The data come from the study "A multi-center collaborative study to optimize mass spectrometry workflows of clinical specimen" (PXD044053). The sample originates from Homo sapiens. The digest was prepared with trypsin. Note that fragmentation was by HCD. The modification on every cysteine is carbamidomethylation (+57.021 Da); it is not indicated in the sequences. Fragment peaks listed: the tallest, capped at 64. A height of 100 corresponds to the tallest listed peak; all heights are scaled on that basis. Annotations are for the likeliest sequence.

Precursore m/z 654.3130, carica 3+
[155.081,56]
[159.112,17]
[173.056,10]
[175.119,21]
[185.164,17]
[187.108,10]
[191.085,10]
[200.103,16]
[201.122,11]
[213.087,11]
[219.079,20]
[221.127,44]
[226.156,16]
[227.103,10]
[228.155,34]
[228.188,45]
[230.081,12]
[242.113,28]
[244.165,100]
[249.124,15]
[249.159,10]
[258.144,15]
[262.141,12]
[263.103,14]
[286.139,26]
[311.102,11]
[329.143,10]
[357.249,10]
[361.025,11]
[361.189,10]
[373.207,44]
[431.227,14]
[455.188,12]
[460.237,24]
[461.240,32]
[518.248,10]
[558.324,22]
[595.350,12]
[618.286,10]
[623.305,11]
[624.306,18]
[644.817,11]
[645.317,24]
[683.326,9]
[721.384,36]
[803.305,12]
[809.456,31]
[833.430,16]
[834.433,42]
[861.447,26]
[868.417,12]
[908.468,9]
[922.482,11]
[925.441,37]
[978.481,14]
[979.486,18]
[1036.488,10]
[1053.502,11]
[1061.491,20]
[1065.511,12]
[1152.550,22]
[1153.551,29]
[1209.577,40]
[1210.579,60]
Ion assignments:
y2 244.165
y3 357.249
y5 558.324
y6 721.384
y7 868.417
y8 925.441
y9 1053.502
b2 173.056
b3 286.139
y2-H2O 226.156
y8-CH4SO 861.447
y9-H2O(2+) 518.248
a3 258.144
Plausible peptides: {"GDLYM(ox)AGLAQGM(ox)YSNLPK": "99%"}
PTMs: oxidation on M5 and oxidation on M12
Mass error: +5.2 ppm
Explained intensity: 25%
Bond coverage: 9 of 17
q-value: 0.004
Protein: Neurexin-3 (NRXN3, Q9Y4C0)
Location: 990-1007
Precursor neutral mass: 1959.917 Da
Order not fixed by the main ion series: G1-D2, Y4-A9, S14-N15, P17-K18